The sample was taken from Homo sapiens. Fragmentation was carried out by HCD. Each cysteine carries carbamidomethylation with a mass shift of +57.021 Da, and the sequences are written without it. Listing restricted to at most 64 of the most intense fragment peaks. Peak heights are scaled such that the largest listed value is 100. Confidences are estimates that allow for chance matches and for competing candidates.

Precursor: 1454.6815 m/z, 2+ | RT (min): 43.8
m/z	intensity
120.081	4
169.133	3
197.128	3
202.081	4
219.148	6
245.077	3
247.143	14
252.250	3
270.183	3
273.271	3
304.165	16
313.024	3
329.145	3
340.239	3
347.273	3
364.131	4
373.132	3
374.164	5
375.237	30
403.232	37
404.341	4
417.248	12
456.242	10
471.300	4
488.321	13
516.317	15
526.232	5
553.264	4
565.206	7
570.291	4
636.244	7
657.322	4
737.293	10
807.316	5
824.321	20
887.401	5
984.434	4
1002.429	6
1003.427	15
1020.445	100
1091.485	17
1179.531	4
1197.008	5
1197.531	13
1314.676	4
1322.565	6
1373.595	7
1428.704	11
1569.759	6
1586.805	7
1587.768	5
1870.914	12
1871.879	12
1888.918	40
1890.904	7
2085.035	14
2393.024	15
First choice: FVGVIPQYHSSVNSAGSSAPVSTANSTED
Reliability: firm
Modifications: none | Elemental formula: C124H190N34O47 | Error: -1.3 ppm | Cleavages seen: 14 of 28 | Protein match: Raftlin (RFTN1, Q14699) | Observed mass: 2907.348 Da
Fragment ions: y10 1020.445 | b19 1888.918 | b4 403.232 | a4 375.237 | y8 824.321 | y11 1091.485 | b3 304.165 | b5 516.317 | y24 2393.024 | y10-NH3 1003.427 | b21 2085.035 | b2 247.143 | a5 488.321 | b19-H2O 1870.914 | b19-NH3 1871.879 | b13 1428.704 | PVSTA internal 456.242 | y7 737.293 | y6 636.244 | b15 1586.805 | y5 565.206 | y10-H2O 1002.429 | a2 219.148 | y14 1322.565 | b15-NH3 1569.759 | STAN internal 374.164 | y24++ 1197.008 | b12 1314.676 | immonium F 120.081 | NS internal 202.081 | y3 364.131 | y2-H2O 245.077 | PV-CO internal 169.133 | PV internal 197.128